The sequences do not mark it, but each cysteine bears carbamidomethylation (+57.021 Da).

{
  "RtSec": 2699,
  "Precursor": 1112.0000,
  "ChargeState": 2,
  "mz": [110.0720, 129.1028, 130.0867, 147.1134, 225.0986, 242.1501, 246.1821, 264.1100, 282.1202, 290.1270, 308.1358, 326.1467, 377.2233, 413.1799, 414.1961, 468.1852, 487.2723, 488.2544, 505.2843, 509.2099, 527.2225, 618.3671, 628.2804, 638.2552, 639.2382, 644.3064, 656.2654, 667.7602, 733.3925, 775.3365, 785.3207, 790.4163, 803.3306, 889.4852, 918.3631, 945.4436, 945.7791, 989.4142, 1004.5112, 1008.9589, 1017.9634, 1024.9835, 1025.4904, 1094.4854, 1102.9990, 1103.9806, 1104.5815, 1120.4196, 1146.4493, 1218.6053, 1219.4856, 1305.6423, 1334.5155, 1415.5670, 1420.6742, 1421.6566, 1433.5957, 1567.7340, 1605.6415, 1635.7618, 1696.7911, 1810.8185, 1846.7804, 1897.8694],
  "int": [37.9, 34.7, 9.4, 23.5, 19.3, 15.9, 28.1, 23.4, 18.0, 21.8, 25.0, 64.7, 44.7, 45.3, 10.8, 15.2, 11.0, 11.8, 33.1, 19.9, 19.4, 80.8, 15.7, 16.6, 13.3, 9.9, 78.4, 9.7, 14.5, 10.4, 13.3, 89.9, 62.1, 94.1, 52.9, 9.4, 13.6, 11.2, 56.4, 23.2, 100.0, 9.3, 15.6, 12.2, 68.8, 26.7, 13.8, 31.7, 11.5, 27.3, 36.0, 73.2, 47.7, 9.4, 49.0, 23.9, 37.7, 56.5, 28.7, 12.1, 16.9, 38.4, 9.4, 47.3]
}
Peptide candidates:
- STHSNEFDSDVDVGDLQMVK	secure
Mods: none
Calculated monoisotopic mass: 2221.9797 Da
Share of listed intensity explained: 88%
Organism: Homo sapiens
Measured neutral mass: 2221.985 Da
Fragment matches: 147.1134 = y1, 246.1821 = y2, 377.2233 = y3, 505.2843 = y4, 618.3671 = y5, 733.3925 = y6, 790.4163 = y7, 889.4852 = y8, 1004.5112 = y9, 1218.6053 = y11, 1305.6423 = y12, 1420.6742 = y13, 1567.7340 = y14, 1696.7911 = y15, 1810.8185 = y16, 1897.8694 = y17, 1017.9634 = y18++, 326.1467 = b3, 413.1799 = b4, 527.2225 = b5, 656.2654 = b6, 803.3306 = b7, 918.3631 = b8, 1120.4196 = b10, 1219.4856 = b11, 1334.5155 = b12, 667.7602 = b12++, 1433.5957 = b13, 1605.6415 = b15, 1846.7804 = b17, 989.4142 = b18++, 129.1028 = y1-H2O, 130.0867 = y1-NH3, 487.2723 = y4-H2O, 488.2544 = y4-NH3, 1008.9589 = y18-H2O++, 308.1358 = b3-H2O, 509.2099 = b5-H2O, 638.2552 = b6-H2O, 639.2382 = b6-NH3, 785.3207 = b7-H2O, 1415.5670 = b13-H2O, 775.3365 = a7, 1102.9990 = p-H2O++, 225.0986 = internal-HS, 242.1501 = internal-LQ, 468.1852 = internal-HSNE, 110.0720 = immonium H

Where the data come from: Taxonomy: Homo sapiens. Fragmentation by HCD.